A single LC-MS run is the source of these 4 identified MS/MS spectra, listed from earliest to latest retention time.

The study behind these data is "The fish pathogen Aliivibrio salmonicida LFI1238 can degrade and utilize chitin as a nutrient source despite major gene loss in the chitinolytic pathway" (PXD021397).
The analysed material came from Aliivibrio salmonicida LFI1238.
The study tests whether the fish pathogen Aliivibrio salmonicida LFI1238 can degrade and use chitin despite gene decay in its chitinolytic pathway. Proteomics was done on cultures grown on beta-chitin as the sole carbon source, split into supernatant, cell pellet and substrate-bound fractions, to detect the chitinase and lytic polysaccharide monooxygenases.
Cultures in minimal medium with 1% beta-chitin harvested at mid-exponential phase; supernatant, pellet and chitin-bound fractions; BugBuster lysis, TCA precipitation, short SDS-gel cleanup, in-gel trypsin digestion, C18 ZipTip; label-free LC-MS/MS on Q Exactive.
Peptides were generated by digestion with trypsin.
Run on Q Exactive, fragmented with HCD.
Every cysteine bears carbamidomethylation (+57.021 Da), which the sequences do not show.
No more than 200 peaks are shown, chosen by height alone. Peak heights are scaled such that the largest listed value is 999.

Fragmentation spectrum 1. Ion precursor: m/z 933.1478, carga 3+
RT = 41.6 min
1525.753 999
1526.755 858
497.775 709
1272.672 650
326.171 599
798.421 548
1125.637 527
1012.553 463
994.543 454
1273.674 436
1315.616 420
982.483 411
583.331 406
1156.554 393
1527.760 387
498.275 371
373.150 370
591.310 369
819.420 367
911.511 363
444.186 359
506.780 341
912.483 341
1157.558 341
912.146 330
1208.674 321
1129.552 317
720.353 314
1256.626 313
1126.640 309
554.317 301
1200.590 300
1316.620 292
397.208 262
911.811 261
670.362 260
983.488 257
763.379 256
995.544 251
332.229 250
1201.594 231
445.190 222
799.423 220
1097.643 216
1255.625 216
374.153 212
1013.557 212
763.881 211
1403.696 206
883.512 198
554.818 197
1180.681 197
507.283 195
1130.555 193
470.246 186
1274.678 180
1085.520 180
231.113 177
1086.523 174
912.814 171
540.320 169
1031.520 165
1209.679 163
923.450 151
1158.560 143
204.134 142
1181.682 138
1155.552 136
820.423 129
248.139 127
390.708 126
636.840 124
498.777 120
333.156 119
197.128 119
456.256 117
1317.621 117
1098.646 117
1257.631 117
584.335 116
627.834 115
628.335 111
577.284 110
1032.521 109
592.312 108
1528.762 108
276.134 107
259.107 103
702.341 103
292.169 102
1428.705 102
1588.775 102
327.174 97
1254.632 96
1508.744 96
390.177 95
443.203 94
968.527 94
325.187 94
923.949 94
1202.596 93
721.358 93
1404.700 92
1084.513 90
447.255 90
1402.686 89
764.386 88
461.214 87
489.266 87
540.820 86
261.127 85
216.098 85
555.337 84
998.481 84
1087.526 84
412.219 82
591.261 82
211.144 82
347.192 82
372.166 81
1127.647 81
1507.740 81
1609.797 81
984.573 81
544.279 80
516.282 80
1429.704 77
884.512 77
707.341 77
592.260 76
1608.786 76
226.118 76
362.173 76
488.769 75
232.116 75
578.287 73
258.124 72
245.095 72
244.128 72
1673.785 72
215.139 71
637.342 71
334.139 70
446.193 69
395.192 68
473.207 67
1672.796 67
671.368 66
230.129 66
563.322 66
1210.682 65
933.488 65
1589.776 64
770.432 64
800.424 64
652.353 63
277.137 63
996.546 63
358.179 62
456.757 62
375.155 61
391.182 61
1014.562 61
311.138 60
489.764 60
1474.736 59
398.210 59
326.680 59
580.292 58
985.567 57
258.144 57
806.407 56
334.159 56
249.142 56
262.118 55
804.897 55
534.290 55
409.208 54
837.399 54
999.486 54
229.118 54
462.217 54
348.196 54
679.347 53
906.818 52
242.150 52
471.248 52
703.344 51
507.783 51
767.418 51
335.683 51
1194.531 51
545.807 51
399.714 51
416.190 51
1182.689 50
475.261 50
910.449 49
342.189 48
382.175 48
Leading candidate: RANQLSQLTLM(ox)PLDAFYVEGSDKGK
Confidence in the match: 99%
Close rivals: nothing close
Mods: oxidation on M11 | Mass error: +3.6 ppm | Backbone bonds with an ion: 21 of 24 | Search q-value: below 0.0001 | Organism: Aliivibrio salmonicida | Residues whose order the peaks leave open: R1-N3, G24-K25
Peak annotations: internal-LT-H2O 197.128; y2 204.134; internal-PL 211.144; internal-LT 215.139; internal-SQ 216.098; internal-LD 229.118; internal-QL 242.150; internal-DK 244.128; internal-M(ox)P 245.095; internal-LM(ox) 261.127; b5^2 292.169; internal-FY 311.138; internal-PLD 326.171; b6-H2O^2 326.680; internal-PLD M+1 327.174; y3 332.229; internal-DAF 334.139; b6^2 335.683; b3 342.189; internal-LM(ox)P 358.179; internal-TLM(ox) 362.173; internal-AFY 382.175; b7-H2O^2 390.708; internal-PLDA 397.208; internal-PLDA M+1 398.210; b7^2 399.714; y4 447.255; b8^2 456.256; b8^2 M+1 456.757; b4 470.246; b4 M+1 471.248; internal-M(ox)PLD 473.207; internal-LTLM(ox) 475.261; b9-H2O^2 497.775; b9-H2O^2 M+1 498.275; b9-H2O^2 M+2 498.777; b9^2 506.780; b9^2 M+1 507.283; b9^2 M+2 507.783; y5-H2O 516.282; y5 534.290; internal-PLDAF 544.279; b10-H2O^2 554.317; b10-H2O^2 M+1 554.818; a5 555.337; b10^2 563.322; b5 583.331; b5 M+1 584.335; y6 591.310; y6 M+1 592.312; b11-H2O^2 627.834; b11-H2O^2 M+1 628.335; b11^2 636.840; b11^2 M+1 637.342; b6-H2O 652.353; b6 670.362; b6 M+1 671.368; y7-H2O 702.341; y7-H2O M+1 703.344; internal-PLDAFY 707.341; y7 720.353; y7 M+1 721.358; y14^2 763.379; y14^2 M+1 763.881; y14^2 M+2 764.386; b7 798.421; b7 M+1 799.423; b7 M+2 800.424; y8 819.420; y8 M+1 820.423; a8 883.512; a8 M+1 884.512; b8 911.511; precursor-CH4SO^3 911.811; precursor-CH4SO^3 M+1 912.146; precursor-CH4SO^3 M+2 912.483; precursor-CH4SO^3 M+3 912.814; y9 982.483; y9 M+1 983.488; b9-H2O 994.543; b9-H2O M+1 995.544; b9-H2O M+2 996.546; b9 1012.553; b9 M+1 1013.557; b9 M+2 1014.562; a10 1097.643; a10 M+1 1098.646; b10 1125.637; b10 M+1 1126.640; b10 M+2 1127.647; y10 1129.552; y10 M+1 1130.555; y11 1200.590; y11 M+1 1201.594; y11 M+2 1202.596; b11-CH4SO 1208.674; b11-CH4SO M+1 1209.679; b11-CH4SO M+2 1210.682; b11 1272.672; b11 M+1 1273.674; b11 M+2 1274.678; y12 1315.616; y12 M+1 1316.620; y12 M+2 1317.621; y13 1428.705; y13 M+1 1429.704; y14-H2O 1507.740; y14-H2O M+1 1508.744; y14 1525.753; y14 M+1 1526.755; y14 M+2 1527.760; y14 M+3 1528.762; y15-CH4SO 1608.786; y15-CH4SO M+1 1609.797; y15 1672.796

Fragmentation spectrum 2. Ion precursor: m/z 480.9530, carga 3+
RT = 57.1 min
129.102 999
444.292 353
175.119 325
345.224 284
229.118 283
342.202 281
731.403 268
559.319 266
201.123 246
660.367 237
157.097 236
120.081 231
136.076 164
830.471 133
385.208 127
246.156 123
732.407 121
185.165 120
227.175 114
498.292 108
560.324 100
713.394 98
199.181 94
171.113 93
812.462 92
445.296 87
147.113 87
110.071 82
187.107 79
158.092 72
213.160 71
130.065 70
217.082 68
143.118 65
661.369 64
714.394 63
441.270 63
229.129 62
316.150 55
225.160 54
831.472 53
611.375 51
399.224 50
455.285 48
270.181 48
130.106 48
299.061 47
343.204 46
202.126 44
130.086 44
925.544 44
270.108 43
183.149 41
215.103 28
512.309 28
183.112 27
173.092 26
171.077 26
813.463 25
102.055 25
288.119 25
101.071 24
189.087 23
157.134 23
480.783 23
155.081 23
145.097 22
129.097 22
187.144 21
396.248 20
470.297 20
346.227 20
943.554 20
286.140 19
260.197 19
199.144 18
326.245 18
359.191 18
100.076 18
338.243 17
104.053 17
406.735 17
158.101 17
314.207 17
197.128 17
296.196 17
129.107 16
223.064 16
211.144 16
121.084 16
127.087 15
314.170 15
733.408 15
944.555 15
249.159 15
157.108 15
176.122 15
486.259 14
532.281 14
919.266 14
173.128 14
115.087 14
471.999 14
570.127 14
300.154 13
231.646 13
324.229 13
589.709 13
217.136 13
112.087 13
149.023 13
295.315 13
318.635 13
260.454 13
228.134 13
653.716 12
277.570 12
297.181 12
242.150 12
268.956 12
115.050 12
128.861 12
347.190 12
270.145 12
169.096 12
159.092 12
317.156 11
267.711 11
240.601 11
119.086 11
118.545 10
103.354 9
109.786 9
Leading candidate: GVIDILVATDVVAR
Confidence in the match: 99%
Close rivals: nothing close
Mods: none | Mass error: +1.7 ppm | Backbone bonds with an ion: 12 of 13 | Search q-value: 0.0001 | Organism: Aliivibrio salmonicida | Residues whose order the peaks leave open: G1-V2
Peak annotations: imm R-NH3 112.087; a2 129.102; internal-VA-CO 143.118; internal-AT-CO 145.097; internal-AT-H2O 155.081; b2 157.097; y1-H2O 157.108; y1-NH3 158.092; internal-VA 171.113; internal-AT 173.092; y1 175.119; y1 M+1 176.122; internal-VI-CO 185.165; internal-DV-CO 187.107; internal-TD-CO 189.087; internal-VV 199.144; internal-IL-CO 199.181; internal-ID-CO 201.123; internal-ID-CO M+1 202.126; internal-VI 213.160; internal-DV 215.103; internal-TD 217.082; internal-IL 227.175; internal-ID 229.118; y2-NH3 229.129; y2 246.156; internal-ATD-H2O 270.108; b3 270.181; internal-ATD 288.119; internal-DVV 314.170; internal-TDV 316.150; internal-TDV M+1 317.156; internal-ILV 326.245; internal-IDI 342.202; internal-IDI M+1 343.204; y3 345.224; y3 M+1 346.227; b4 385.208; y8-H2O^2 406.735; internal-VIDI 441.270; y4 444.292; y4 M+1 445.296; internal-IDIL 455.285; a5 470.297; b5 498.292; y5 559.319; y5 M+1 560.324; b6 611.375; y6 660.367; y6 M+1 661.369; y7-H2O 713.394; y7-H2O M+1 714.394; y7 731.403; y7 M+1 732.407; y7 M+2 733.408; y8-H2O 812.462; y8-H2O M+1 813.463; y8 830.471; y8 M+1 831.472; y9-H2O 925.544; y9 943.554; y9 M+1 944.555

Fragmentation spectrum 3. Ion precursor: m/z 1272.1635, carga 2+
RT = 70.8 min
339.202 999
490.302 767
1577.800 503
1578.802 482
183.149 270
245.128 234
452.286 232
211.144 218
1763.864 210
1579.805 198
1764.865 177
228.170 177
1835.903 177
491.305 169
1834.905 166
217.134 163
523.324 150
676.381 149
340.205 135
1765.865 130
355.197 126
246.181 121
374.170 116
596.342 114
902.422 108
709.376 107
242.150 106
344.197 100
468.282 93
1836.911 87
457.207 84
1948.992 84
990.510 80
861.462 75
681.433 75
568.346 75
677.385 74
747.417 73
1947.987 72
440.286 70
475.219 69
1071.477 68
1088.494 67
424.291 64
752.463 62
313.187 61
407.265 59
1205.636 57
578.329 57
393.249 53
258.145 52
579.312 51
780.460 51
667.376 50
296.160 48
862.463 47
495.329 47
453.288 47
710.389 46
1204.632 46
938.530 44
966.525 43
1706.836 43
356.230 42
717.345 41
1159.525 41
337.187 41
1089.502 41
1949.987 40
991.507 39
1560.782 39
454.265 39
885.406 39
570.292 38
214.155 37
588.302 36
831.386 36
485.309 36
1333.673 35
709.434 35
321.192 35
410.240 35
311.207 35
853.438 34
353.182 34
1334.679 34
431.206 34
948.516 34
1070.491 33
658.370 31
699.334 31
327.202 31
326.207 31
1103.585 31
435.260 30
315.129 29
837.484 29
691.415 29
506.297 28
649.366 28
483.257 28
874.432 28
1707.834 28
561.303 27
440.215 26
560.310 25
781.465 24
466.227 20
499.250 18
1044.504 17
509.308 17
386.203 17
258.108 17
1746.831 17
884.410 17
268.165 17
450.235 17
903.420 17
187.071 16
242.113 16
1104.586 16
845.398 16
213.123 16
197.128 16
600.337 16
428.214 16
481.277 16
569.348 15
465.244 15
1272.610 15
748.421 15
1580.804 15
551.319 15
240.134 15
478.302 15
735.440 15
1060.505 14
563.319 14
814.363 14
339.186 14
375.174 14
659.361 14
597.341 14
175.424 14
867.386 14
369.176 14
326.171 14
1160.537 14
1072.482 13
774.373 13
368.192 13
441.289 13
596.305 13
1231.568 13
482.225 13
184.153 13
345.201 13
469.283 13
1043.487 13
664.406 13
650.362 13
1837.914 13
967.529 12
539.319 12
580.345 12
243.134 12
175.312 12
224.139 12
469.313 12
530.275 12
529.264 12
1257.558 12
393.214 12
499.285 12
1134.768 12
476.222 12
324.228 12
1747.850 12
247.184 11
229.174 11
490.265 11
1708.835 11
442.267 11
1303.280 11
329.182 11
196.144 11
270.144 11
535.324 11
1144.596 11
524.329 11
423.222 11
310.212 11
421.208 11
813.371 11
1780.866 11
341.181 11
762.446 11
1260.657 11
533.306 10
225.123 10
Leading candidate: SGLPLQLAGEPFETIENAWPFVK
Confidence in the match: 99%
Close rivals: nothing close
Mods: none | Mass error: +0.7 ppm | Backbone bonds with an ion: 18 of 22 | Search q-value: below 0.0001 | Organism: Aliivibrio salmonicida | Residues whose order the peaks leave open: S1-L3, P11-F12, V22-K23
Peak annotations: y2-H2O 228.170; y2-H2O M+1 229.174; b3-H2O 240.134; internal-LAG 242.150; y2 246.181; y2 M+1 247.184; internal-AGE 258.108; b3 258.145; internal-GLP 268.165; internal-QLA 313.187; internal-ENA 315.129; internal-LPL 324.228; a4 327.202; b4-H2O 337.187; internal-PLQ 339.202; internal-PLQ M+1 340.205; internal-PFV 344.197; internal-PFV M+1 345.201; b4 355.197; internal-EPF 374.170; internal-EPF M+1 375.174; y3 393.249; internal-IENA 428.214; internal-WPF 431.206; a5 440.286; a5 M+1 441.289; internal-LPLQ 452.286; internal-LPLQ M+1 453.288; b5 468.282; b5 M+1 469.283; internal-PFET 475.219; internal-PFET M+1 476.222; y4 490.302; y4 M+1 491.305; internal-PLQLA 523.324; internal-PLQLA M+1 524.329; internal-WPFV 530.275; a6 568.346; a6 M+1 569.348; b6-H2O 578.329; b6-NH3 579.312; internal-PLQLAG 580.345; internal-PFETI 588.302; b6 596.342; b6 M+1 597.341; y5-NH3 659.361; y5 676.381; y5 M+1 677.385; b7-H2O 691.415; internal-PFETIE 717.345; y6 747.417; y6 M+1 748.421; a8 752.463; b8-H2O 762.446; b8 780.460; b8 M+1 781.465; b9 837.484; y7 861.462; y7 M+1 862.463; a10 938.530; b10-H2O 948.516; b10 966.525; b10 M+1 967.529; y8 990.510; y8 M+1 991.507; y9 1103.585; y9 M+1 1104.586; y10 1204.632; y10 M+1 1205.636; y11 1333.673; y11 M+1 1334.679; y13-NH3 1560.782; y13 1577.800; y13 M+1 1578.802; y13 M+2 1579.805; y13 M+3 1580.804; y14 1706.836; y14 M+1 1707.834; y14 M+2 1708.835; y15-NH3 1746.831; y15 1763.864; y15 M+1 1764.865; y15 M+2 1765.865; y16 1834.905; y16 M+1 1835.903; y16 M+2 1836.911; y16 M+3 1837.914; y17 1947.987; y17 M+1 1948.992; y17 M+2 1949.987

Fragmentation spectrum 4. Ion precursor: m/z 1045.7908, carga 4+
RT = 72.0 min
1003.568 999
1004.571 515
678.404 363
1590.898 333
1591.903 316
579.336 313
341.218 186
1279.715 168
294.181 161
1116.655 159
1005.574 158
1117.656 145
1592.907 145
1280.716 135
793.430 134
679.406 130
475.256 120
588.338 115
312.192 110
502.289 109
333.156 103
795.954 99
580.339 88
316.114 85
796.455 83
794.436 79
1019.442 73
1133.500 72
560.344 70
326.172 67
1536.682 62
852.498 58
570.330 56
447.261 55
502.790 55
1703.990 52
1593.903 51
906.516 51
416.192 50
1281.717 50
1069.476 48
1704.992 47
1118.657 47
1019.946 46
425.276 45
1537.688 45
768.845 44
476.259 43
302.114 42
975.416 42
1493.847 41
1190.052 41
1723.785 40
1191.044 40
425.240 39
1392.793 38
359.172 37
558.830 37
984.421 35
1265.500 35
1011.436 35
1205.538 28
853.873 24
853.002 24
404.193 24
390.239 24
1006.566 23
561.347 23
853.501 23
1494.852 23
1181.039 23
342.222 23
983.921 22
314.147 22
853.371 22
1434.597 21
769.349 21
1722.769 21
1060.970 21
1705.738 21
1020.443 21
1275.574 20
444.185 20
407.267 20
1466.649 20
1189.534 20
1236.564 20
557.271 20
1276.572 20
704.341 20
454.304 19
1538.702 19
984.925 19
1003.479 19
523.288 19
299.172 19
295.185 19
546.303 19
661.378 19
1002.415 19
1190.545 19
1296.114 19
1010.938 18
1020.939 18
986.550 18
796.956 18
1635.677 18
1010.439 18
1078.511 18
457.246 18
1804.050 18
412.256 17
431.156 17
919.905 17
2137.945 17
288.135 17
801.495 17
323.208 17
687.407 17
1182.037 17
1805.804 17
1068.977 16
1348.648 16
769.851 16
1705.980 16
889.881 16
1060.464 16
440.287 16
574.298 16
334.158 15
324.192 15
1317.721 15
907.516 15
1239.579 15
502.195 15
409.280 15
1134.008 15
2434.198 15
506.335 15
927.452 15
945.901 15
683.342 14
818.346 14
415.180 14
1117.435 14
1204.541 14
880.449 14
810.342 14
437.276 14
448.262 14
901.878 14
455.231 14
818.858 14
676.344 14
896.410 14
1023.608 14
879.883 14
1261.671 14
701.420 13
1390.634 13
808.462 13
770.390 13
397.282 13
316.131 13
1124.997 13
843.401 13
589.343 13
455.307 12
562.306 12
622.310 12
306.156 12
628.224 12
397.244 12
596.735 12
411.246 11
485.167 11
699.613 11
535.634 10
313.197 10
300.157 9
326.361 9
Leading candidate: FNAAGLFYGHGTDNAWDEAVQLVLPTLYLPIDVPAHVR
Confidence in the match: 99%
Close rivals: nothing close
Mods: none | Mass error: +2.9 ppm | Backbone bonds with an ion: 22 of 37 | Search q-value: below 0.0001 | Organism: Aliivibrio salmonicida | Residues whose order the peaks leave open: F1-A3, G5-L6, F7-H10, G11-A15, D17-E18, Q21-L22, P34-A35, H36-R38
Peak annotations: internal-LPT-H2O 294.181; internal-LPT-H2O M+1 295.185; internal-AVQ 299.172; internal-EAV 300.157; internal-WD 302.114; internal-PAH 306.156; internal-LPT 312.192; internal-LPT M+1 313.197; internal-NAAG 314.147; internal-DEA 316.114; b3-NH3 316.131; internal-PID 326.172; b3 333.156; b3 M+1 334.158; internal-VQL 341.218; internal-VQL M+1 342.222; internal-LYL 390.239; b4 404.193; y3 411.246; internal-AVQL 412.256; internal-DEAV 415.180; internal-PIDV 425.240; internal-LPTL 425.276; internal-WDE 431.156; internal-VQLV 440.287; b5-NH3 444.185; internal-QLVL 454.304; internal-QLVL M+1 455.307; internal-PTLY 475.256; internal-PTLY M+1 476.259; internal-AWDE 502.195; y9^2 502.289; y9^2 M+1 502.790; a6 546.303; b6-NH3 557.271; y10^2 558.830; y5-NH3 562.306; b6 574.298; y5 579.336; y5 M+1 580.339; internal-PTLYL 588.338; internal-PTLYL M+1 589.343; y6-NH3 661.378; y6 678.404; y6 M+1 679.406; b7-NH3 704.341; b15^2 768.845; b15^2 M+1 769.349; b15^2 M+2 769.851; y7 793.430; y7 M+1 794.436; y14^2 795.954; y14^2 M+1 796.455; y14^2 M+2 796.956; y15^2 852.498; y15^2 M+1 853.002; b16-NH3^2 853.371; y15^2 M+2 853.501; b16-NH3^2 M+1 853.873; y8 906.516; y8 M+1 907.516; b18-NH3^2 975.416; b18^2 983.921; b18^2 M+1 984.421; b18^2 M+2 984.925; y9-NH3 986.550; y9 1003.568; y9 M+1 1004.571; y9 M+2 1005.574; b19-H2O^2 1010.439; b19-H2O^2 M+1 1010.938; b19-H2O^2 M+2 1011.436; b19^2 1019.442; b19^2 M+1 1019.946; b19^2 M+2 1020.443; b19^2 M+3 1020.939; b20-NH3^2 1060.464; b20-NH3^2 M+1 1060.970; b20^2 1068.977; b10 1078.511; y10 1116.655; y10 M+1 1117.656; y10 M+2 1118.657; b22-NH3^2 1181.039; b22^2 1189.534; y11 1279.715; y11 M+1 1280.716; y11 M+2 1281.717; y12 1392.793; y13 1493.847; y13 M+1 1494.852; b15 1536.682; b15 M+1 1537.688; b15 M+2 1538.702; y14 1590.898; y14 M+1 1591.903; y14 M+2 1592.907; y14 M+3 1593.903; y15 1703.990; y15 M+1 1704.992; b16-NH3 1705.738; b16 1722.769; b16 M+1 1723.785